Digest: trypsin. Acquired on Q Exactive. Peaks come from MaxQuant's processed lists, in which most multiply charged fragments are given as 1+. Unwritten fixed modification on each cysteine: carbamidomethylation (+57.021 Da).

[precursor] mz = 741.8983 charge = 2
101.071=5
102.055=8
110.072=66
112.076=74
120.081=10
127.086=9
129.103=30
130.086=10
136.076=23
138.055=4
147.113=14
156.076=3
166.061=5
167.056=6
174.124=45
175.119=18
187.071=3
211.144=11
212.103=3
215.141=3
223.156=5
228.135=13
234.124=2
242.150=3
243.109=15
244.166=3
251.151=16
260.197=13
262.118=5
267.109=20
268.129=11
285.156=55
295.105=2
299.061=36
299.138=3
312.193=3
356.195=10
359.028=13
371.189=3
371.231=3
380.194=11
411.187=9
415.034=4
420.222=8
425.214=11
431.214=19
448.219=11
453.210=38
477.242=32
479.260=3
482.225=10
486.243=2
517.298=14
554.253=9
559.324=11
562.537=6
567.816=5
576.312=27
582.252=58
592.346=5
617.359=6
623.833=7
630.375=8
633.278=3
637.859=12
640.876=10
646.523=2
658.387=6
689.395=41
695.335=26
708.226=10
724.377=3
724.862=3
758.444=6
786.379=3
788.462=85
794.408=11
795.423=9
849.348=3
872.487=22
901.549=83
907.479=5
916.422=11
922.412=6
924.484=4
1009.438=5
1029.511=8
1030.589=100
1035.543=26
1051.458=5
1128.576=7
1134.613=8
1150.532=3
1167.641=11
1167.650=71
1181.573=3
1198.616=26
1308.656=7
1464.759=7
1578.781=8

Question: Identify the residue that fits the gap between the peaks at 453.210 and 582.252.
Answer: The gap amounts to 129.042; the matching residue is glutamate (E) at residue mass 129.043.

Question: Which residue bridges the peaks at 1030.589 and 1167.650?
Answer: The match is histidine (H): gap 137.061, residue mass 137.059.

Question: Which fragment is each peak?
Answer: 1030.589 [y10], 788.462 [y8], 901.549 [y9], 1167.650 [y11], 110.072 [imm. H], 582.252 [b5], 689.395 [y7], 453.210 [b4], 477.242 [y5], 576.312 [y6], 695.335 [b6], 267.109 [int HE], 175.119 [y1], 251.151 [int IH], 380.194 [int IHE], 425.214 [a4], 794.408 [b7], 640.876 [y12(2+)], 554.253 [a5], 102.055 [imm. E], 420.222 [y4], 223.156 [int IH-CO], 479.260 [int HEIV]

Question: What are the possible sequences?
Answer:
1. SDIHEIVLVGGSTR, probability 99%